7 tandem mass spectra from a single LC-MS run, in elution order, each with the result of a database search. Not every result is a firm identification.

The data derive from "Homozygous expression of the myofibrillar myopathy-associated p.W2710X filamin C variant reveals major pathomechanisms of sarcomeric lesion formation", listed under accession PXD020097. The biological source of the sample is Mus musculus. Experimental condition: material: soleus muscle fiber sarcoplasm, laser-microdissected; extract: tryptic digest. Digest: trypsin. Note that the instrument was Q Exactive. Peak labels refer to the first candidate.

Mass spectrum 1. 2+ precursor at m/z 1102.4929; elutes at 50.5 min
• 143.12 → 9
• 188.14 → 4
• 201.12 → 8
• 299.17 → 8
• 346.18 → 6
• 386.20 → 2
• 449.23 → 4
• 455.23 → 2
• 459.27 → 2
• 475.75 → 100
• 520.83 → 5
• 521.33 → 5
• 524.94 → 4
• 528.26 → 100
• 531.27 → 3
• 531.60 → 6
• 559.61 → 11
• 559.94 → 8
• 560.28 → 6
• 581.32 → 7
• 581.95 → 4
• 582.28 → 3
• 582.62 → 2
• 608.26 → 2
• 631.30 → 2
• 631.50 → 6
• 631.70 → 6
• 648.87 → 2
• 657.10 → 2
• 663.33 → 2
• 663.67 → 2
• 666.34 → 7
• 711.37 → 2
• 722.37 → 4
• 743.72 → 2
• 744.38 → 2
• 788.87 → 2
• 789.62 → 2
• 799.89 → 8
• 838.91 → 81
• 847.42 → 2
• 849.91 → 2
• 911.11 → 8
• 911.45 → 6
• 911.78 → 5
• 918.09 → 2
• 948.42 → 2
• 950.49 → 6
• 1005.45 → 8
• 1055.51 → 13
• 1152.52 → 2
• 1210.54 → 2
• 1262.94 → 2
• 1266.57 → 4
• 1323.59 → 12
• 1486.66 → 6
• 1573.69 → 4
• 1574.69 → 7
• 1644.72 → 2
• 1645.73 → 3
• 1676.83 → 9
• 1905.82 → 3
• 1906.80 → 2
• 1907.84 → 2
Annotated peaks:
- 143.12: a1
- 299.17: b2
- 346.18: y4
- 386.20: b3
- 455.23: b4-H2O
- 459.27: y5
- 631.30: b6
- 948.42: y10
- 1005.45: y11
- 1152.52: y12
- 1266.57: y14
- 1323.59: y15
- 1486.66: y16
- 1573.69: y17
- 1574.69: y17 M+1
- 1644.72: y18
- 1905.82: y21
Interpretation: [Carbamidomethyl]-LQSSSASYGGGFGGGSC[Carbamidomethyl]QLGGGR (uncertain, 40%); alternatively something unlisted (uncertain, 60%)

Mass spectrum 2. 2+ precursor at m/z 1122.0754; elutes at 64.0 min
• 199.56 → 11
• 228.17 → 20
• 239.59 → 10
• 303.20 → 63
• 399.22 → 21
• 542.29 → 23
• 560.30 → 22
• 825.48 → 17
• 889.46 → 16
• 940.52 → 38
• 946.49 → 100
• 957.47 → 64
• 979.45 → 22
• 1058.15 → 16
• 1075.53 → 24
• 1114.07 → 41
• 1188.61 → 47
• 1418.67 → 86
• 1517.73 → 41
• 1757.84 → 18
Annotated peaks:
- 228.17: b2
- 303.20: y2
- 542.29: y4-H2O
- 560.30: y4
- 825.48: b7
- 889.46: y7
- 940.52: b8
- 946.49: y8
- 1075.53: y9
- 1188.61: y10
- 1418.67: y12
- 1517.73: y13
Interpretation: VKLEQQVDDLEGSLEQEK[Formyl]K (probable, 90%)

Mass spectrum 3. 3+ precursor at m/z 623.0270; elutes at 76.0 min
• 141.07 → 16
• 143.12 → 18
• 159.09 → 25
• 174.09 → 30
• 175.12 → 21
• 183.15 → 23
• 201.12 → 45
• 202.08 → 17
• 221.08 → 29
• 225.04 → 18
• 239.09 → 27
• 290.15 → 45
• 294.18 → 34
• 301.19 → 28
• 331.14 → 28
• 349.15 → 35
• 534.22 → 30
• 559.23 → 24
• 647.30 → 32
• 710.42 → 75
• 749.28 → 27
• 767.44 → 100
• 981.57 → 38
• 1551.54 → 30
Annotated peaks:
- 174.09: a2
- 202.08: b2
- 301.19: y2
- 331.14: b3-H2O
- 349.15: b3
- 710.42: y6
- 767.44: y7
- 981.57: y9
Interpretation: NSFPITIITLGPPSKPK[Carbamidomethyl] (outside chance, 30%); alternatively something unlisted (favoured, 70%)

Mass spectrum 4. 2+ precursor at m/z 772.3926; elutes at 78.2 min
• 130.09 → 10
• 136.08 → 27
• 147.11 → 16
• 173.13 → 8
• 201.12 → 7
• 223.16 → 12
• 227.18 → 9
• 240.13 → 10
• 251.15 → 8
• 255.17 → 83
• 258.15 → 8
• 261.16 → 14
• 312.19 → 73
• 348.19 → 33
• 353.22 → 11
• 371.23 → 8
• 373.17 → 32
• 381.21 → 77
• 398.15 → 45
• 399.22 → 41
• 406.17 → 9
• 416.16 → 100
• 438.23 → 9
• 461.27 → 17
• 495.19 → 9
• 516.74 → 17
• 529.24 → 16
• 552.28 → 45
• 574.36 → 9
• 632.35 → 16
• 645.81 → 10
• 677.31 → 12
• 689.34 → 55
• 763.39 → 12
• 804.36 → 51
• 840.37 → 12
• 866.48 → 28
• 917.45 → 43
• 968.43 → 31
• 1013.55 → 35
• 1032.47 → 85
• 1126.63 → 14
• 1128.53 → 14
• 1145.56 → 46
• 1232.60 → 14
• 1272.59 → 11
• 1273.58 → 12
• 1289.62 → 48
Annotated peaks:
- 130.09: y1-NH3
- 136.08: immonium Y
- 147.11: y1
- 173.13: SL-CO internal
- 201.12: SL internal
- 227.18: a2
- 240.13: LGS-H2O internal
- 255.17: b2
- 258.15: LGS internal
- 312.19: b3
- 371.23: a4
- 373.17: GSLD internal
- 381.21: b4-H2O
- 399.22: b4
- 406.17: NQY internal
- 438.23: y3
- 495.19: DHNQ internal
- 516.74: y8 2+
- 552.28: y4
- 689.34: y5
- 763.39: prec-H2O 2+
- 804.36: y6
- 917.45: y7
- 1032.47: y8
- 1128.53: y9-NH3
- 1145.56: y9
- 1232.60: y10
- 1272.59: y11-NH3
- 1289.62: y11
Interpretation: [Formyl]-LLGSLDIDHNQYK (probable, 90%)

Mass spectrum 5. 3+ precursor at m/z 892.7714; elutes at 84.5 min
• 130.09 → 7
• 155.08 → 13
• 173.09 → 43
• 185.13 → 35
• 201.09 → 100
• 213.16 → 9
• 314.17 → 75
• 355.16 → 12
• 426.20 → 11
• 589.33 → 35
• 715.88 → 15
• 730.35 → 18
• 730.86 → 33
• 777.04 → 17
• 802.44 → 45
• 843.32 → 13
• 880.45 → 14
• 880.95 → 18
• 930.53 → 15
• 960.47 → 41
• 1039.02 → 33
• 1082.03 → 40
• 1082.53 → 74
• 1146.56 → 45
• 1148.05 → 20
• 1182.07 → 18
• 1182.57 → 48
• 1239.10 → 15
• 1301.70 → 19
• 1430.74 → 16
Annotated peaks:
- 130.09: y1-NH3
- 173.09: a2
- 185.13: LA internal
- 201.09: b2
- 314.17: b3
- 589.33: y5
- 715.88: y12 2+
- 802.44: y7
- 880.45: y15 2+
- 880.95: y15 2+ M+1
- 930.53: y8
- 960.47: y16 2+
- 1082.03: y18 2+
- 1082.53: y18 2+ M+1
- 1146.56: y19 2+
- 1182.07: y20 2+
- 1182.57: y20 2+ M+1
- 1301.70: y11
- 1430.74: y12
Interpretation: AELAESK[Formyl]C[Carbamidomethyl]SELEEELKNVTNNLK (probable, 85%); alternatively something unlisted (outside chance, 15%)

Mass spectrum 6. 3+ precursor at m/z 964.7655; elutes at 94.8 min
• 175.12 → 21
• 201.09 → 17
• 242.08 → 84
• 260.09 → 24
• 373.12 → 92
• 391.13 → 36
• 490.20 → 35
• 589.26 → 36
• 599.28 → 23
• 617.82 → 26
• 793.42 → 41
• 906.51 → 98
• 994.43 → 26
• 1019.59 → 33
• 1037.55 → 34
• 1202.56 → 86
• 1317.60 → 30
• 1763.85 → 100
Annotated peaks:
- 175.12: y1
- 242.08: b2-H2O
- 260.09: b2
- 373.12: b3-H2O
- 391.13: b3
- 490.20: b4
- 589.26: b5
- 793.42: y6
- 906.51: y7
- 1019.59: y8
- 1763.85: y16
Interpretation: [Carbamidomethyl]-DSMVVC[Carbamidomethyl]WGHPDSDGGSEIINYIVER (uncertain, 40%); alternatively something unlisted (uncertain, 60%)

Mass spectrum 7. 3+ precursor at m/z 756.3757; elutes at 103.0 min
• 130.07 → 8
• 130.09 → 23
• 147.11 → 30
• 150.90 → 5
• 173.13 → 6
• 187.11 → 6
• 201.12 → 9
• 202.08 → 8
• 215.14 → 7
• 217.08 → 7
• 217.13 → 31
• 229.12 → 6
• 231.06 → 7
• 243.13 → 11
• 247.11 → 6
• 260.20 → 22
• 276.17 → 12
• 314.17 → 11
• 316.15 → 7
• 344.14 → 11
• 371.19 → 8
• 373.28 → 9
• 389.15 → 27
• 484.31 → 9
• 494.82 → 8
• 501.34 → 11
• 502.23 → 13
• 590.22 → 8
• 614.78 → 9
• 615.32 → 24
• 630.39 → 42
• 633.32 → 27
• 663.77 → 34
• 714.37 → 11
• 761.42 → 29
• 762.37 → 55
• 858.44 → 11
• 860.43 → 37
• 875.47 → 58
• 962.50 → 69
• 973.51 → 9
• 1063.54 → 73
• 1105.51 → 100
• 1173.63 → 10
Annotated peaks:
- 130.09: y1-NH3
- 147.11: y1
- 173.13: VT-CO internal
- 201.12: VT internal
- 202.08: SN internal
- 215.14: LE-CO internal
- 217.08: b2
- 229.12: LD internal
- 231.06: DD internal
- 243.13: LE internal
- 260.20: y2
- 316.15: DVT internal
- 344.14: LDD internal
- 371.19: EQI internal
- 373.28: y3
- 389.15: MEQ internal
- 484.31: y4-NH3
- 501.34: y4
- 502.23: b4-H2O
- 615.32: b5-H2O
- 630.39: y5
- 633.32: b5
- 761.42: y6
- 762.37: b6
- 858.44: b7-NH3
- 875.47: b7
- 962.50: y8
- 1063.54: y9
- 1105.51: b9
Interpretation: SEFK[Formyl]LELDDVTSNMEQIIK (uncertain, 50%); alternatively [Formyl]-SEFKLELDDVTSNMEQIIK (outside chance, 35%); alternatively something unlisted (outside chance, 15%)